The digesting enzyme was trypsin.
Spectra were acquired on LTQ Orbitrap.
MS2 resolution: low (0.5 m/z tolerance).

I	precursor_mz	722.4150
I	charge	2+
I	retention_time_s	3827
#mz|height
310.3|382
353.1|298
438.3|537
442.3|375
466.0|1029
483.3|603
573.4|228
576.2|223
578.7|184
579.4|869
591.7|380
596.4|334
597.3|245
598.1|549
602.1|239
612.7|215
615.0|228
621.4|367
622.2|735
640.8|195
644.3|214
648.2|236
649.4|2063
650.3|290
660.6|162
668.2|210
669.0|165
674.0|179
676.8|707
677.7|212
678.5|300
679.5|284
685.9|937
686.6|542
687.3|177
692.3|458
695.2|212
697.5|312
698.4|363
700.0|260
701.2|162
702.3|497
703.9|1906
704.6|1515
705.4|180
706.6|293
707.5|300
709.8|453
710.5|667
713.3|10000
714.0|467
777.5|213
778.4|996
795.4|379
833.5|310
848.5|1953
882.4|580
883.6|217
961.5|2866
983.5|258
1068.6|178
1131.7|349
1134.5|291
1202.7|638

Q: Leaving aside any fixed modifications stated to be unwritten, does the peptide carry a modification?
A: Yes. What should be reported: a heavy SILAC label on R13.

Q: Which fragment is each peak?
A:
- 713.3: precursor-H2O++
- 961.5: y8+
- 649.4: y5+
- 848.5: y7+
- 778.4: b8-NH3+
- 579.4: b6-NH3+
- 1202.7: y11+
- 483.3: b5+
- 310.3: y2+
- 795.4: b8+
- 1131.7: y10+
- 596.4: b6+
- 353.1: b4-NH3+
- 650.3: y5+ isotope
- 777.5: b8-H2O+

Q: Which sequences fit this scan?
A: QLAGILQAPLEER(+6) [very high, 99%]

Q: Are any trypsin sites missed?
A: Count: 0.

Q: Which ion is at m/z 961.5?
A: That's y8+ at m/z 961.5, in other words the last 8 residues (LQAPLEER), charge 1+.

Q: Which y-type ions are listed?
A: y2, y5, y7, y8, y10 and y11.

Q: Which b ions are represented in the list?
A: b5, b6 and b8.